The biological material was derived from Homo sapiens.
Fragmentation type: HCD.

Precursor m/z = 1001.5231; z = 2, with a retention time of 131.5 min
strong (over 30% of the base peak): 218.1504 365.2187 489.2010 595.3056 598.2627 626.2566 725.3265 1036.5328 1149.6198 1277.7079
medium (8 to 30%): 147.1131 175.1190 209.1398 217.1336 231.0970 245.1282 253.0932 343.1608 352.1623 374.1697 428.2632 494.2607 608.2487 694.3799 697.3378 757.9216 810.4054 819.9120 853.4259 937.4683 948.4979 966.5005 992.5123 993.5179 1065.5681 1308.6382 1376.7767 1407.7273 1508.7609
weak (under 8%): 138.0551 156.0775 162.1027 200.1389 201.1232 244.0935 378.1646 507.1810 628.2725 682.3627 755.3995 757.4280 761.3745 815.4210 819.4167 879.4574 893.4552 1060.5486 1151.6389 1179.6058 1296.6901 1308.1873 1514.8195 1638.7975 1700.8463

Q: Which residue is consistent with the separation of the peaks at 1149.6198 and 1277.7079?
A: The residue matching the gap of 128.0881 is lysine (K), residue mass 128.0950.

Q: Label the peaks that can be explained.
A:
- 147.1131: y1 +K
- 218.1504: y2 +A
- 365.2187: y3 +F
- 494.2607: y4 +E
- 595.3056: y5 +T
- 694.3799: y6 +V
- 937.4683: y8 +NE
- 1036.5328: y9 +V
- 1149.6198: y10 +L
- 1277.7079: y11 +K
- 1376.7767: y12 +V
- 757.4280: y13 2+ +H
- 879.4574: y15 2+ +ED
- 245.1282: b2 +PF
- 374.1697: b3 +E
- 489.2010: b4 +D
- 626.2566: b5 +H
- 725.3265: b6 +V
- 853.4259: b7 +K
- 966.5005: b8 +L
- 1065.5681: b9 +V
- 1179.6058: b10 +N
- 1308.6382: b11 +E
- 1407.7273: b12 +V
- 1508.7609: b13 +T
- 819.4167: b14 2+ +E
- 200.1389: y2-H2O
- 201.1232: y2-NH3
- 608.2487: b5-H2O
- 948.4979: b8-H2O
- 810.4054: b14-H2O 2+
- 217.1336: a2
- 598.2627: a5
- 992.5123: p-H2O 2+
- 231.0970: int TE
- 244.0935: int NE
- 253.0932: int DH
- 343.1608: int VNE
- 352.1623: int DHV
- 378.1646: int TEF

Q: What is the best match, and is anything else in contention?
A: PFEDHVKLVNEVTEFAK
Estimated confidence: secure

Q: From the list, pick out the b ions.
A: b2, b3, b4, b5, b6, b7, b8, b9, b10, b11, b12, b13 and b14.

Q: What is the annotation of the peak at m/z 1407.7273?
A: The peak at m/z 1407.7273 is the ion b12, which here means the first 12 residues (PFEDHVKLVNEV), charge 1+.